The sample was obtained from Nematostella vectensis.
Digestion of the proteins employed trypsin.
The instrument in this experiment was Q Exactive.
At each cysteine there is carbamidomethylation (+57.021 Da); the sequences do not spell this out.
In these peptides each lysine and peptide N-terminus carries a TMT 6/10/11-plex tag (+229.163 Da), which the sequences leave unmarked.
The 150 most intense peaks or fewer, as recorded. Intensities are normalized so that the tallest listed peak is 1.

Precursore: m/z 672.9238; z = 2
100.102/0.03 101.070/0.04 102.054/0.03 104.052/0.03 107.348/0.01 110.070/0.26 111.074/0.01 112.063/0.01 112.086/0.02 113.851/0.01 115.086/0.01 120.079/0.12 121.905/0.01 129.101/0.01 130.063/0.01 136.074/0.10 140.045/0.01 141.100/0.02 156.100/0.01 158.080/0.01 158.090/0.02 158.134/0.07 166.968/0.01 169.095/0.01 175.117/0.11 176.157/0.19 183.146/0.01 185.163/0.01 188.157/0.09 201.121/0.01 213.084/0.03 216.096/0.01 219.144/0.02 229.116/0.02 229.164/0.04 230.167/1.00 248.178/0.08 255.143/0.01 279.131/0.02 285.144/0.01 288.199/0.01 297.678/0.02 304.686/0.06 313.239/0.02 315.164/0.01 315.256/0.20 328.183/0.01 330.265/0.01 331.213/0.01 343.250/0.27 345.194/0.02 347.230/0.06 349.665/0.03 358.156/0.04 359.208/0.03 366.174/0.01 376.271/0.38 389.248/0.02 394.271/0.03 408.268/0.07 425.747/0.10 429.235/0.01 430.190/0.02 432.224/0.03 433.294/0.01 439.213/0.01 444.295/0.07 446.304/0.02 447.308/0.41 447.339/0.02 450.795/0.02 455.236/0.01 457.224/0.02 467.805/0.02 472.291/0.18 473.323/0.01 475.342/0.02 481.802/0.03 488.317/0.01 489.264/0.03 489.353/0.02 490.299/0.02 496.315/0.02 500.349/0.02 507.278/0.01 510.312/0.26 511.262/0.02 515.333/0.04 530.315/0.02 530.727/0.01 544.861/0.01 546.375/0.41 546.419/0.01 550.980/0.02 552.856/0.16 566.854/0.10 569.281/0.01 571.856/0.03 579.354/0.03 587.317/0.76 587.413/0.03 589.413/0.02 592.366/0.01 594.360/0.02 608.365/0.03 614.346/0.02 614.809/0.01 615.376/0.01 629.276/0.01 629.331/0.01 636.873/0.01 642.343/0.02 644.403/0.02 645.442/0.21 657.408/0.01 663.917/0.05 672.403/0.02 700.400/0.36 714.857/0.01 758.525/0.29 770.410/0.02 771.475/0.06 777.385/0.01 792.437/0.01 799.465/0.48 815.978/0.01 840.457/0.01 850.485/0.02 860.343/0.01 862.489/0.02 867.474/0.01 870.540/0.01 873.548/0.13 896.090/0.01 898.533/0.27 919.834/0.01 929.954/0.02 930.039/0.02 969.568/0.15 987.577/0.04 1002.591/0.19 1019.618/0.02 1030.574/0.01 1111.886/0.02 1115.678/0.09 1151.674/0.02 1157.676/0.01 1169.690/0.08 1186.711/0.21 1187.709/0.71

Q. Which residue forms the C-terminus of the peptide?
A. K, that is, lysine.

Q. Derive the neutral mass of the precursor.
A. 1343.833 Da. Working: subtract the proton mass 1.00728 from the m/z, then multiply by 2.

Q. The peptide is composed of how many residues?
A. A total of 8 residues.

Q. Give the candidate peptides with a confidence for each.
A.
1. LEDLVVAK | confident

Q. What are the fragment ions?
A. 230.167 [cleaved tag], 587.317 [b_3], 799.465 [b_5], 546.375 [y_3], 447.308 [y_2], 376.271 [y_1], 700.400 [b_4], 758.525 [y_5], 343.250 [b_1], 898.533 [b_6], 645.442 [y_4], 315.256 [a_1], 1002.591 [y_7], 472.291 [b_2], 969.568 [b_7], 873.548 [y_6], 444.295 [a_2], 771.475 [a_5], 663.917 [parent-H2O++], 358.156 [int. EDL], 102.054 [Imm-E], 672.403 [a_4], 229.116 [int. DL], 457.224 [int. EDLV], 870.540 [a_6], 328.183 [int. DLV], 201.121 [int. DL-CO]

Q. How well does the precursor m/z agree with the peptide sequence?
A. Expected m/z 672.9288; deviation -7.4 ppm.